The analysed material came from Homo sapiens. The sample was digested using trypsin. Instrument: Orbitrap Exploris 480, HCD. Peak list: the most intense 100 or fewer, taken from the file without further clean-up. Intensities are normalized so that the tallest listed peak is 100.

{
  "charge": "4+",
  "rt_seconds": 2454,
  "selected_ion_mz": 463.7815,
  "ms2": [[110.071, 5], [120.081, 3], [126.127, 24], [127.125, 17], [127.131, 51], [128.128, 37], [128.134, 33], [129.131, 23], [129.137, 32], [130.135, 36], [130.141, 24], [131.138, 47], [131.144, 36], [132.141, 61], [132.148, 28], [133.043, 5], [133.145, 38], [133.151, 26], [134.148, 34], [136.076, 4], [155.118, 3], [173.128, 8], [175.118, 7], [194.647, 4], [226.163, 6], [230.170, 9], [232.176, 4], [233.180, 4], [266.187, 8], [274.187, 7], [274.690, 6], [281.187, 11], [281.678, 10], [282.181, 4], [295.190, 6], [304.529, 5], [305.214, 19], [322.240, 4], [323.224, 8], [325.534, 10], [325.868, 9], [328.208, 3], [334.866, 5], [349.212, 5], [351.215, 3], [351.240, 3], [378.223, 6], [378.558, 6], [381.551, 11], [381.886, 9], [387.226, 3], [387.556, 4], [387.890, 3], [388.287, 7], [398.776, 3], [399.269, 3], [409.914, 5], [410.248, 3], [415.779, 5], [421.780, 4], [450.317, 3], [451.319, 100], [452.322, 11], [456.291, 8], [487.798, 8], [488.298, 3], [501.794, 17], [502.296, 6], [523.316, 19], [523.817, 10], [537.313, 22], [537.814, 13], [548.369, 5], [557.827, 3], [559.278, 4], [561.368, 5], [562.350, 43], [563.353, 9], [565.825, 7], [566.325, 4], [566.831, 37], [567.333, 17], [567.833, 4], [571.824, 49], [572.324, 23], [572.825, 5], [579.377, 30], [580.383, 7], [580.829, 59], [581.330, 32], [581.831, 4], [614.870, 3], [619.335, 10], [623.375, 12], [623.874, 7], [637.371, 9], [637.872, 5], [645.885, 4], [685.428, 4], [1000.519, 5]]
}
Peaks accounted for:
451.319: y1
132.141: reporter ion
580.829: b7++
127.131: reporter ion
571.824: b7-H2O++
131.138: reporter ion
562.350: y2-NH3
133.145: reporter ion
128.128: reporter ion
131.144: reporter ion
130.135: reporter ion
134.148: reporter ion
128.134: reporter ion
581.330: b7++ isotope
129.137: reporter ion
579.377: y2
132.148: reporter ion
133.151: reporter ion
126.127: reporter ion
130.141: reporter ion
129.131: reporter ion
572.324: b7-H2O++ isotope
537.313: b6++
305.214: tag ion
127.125: reporter ion
537.814: b6++ isotope
452.322: y1 isotope
281.678: y2-NH3++
637.371: b8++
563.353: y2-NH3 isotope
580.383: y2 isotope
226.163: y1++
637.872: b8++ isotope
572.825: b7-H2O++ 2nd isotope
561.368: y2-H2O
133.043: imm C(cam)
387.556: b7+++
581.831: b7++ 2nd isotope
282.181: y2-NH3++ isotope
387.890: b7+++ isotope
Possible peptides:
#1 K(tmtpro)C(cam)LRNPSIQK(tmtpro) (prob. 0.25)
#2 (tmtpro)-KC(cam)LRNPSIQK(tmtpro) (prob. 0.20)
#3 none of these (prob. 0.55)
The doubt is over which residue is modified.
Neutral mass: 1851.097 Da